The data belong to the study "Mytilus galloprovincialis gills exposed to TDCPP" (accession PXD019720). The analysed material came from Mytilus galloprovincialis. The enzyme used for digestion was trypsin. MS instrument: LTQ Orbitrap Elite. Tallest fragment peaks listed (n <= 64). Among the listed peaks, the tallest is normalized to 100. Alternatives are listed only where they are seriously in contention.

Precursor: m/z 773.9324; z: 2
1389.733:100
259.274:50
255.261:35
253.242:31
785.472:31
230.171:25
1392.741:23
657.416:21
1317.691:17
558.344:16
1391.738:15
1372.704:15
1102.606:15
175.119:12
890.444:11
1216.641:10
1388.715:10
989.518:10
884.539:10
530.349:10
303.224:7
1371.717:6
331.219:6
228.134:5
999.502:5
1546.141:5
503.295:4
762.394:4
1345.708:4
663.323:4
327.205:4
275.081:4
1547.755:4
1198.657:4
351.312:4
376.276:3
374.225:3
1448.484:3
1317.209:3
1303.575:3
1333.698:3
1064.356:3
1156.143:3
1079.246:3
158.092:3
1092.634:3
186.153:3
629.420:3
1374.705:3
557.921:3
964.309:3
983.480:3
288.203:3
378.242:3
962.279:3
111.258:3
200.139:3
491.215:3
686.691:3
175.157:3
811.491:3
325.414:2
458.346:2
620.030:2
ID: (tmt)-TNLVQVC(cam)NTIR
How sure: high, 99%
Organism: Mytilus galloprovincialis
Neutral mass: 1545.850 Da
Fragment ions: y1 (175.119), y2 (288.203), y4 (503.295), y5 (663.323), y6 (762.394), y7 (890.444), y8 (989.518), y9 (1102.606), y10 (1216.641), b1 (331.219), b3 (558.344), b4 (657.416), b5 (785.472), b6 (884.539), y1-17 (158.092), a1 (303.224), a3 (530.349), a4 (629.420), internal-NLV (327.205), intact tag (230.171)